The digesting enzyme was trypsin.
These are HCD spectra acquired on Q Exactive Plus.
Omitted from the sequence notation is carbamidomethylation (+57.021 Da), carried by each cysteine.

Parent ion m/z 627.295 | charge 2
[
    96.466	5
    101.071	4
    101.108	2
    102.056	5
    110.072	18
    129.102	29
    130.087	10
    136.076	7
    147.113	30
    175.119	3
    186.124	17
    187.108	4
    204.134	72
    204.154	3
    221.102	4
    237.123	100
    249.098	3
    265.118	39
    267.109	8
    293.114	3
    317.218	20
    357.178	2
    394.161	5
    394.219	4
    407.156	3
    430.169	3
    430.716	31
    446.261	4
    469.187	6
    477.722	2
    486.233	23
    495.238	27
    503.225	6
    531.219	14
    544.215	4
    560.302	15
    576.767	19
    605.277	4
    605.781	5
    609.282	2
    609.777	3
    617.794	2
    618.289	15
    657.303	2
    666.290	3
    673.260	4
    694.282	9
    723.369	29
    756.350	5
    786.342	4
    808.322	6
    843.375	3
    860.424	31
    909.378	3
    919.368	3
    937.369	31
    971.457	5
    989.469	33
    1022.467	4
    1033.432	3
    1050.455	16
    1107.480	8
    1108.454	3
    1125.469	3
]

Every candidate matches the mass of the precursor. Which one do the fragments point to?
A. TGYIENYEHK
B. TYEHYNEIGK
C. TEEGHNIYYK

The answer is B.

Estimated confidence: confident, 99%
Peak identities:
mz,ion
147.113,y1
204.134,y2
317.218,y3
446.261,y4
560.302,y5
723.369,y6
860.424,y7
430.716,y7(2+)
989.469,y8
495.238,y8(2+)
576.767,y9(2+)
265.118,b2
394.161,b3
531.219,b4
694.282,b5
808.322,b6
937.369,b7
469.187,b7(2+)
1050.455,b8
1107.480,b9
129.102,y1-H2O
130.087,y1-NH3
186.124,y2-H2O
187.108,y2-NH3
971.457,y8-H2O
486.233,y8-H2O(2+)
1033.432,b8-NH3
237.123,a2
503.225,a4
666.290,a5
909.378,a7
618.289,p-H2O(2+)
249.098,internal EH-H2O
267.109,internal EH
293.114,internal YE
357.178,internal NEI
407.156,internal YNE
430.169,internal YEH
544.215,internal EHYN
101.108,imm K
102.056,imm E
110.072,imm H
136.076,imm Y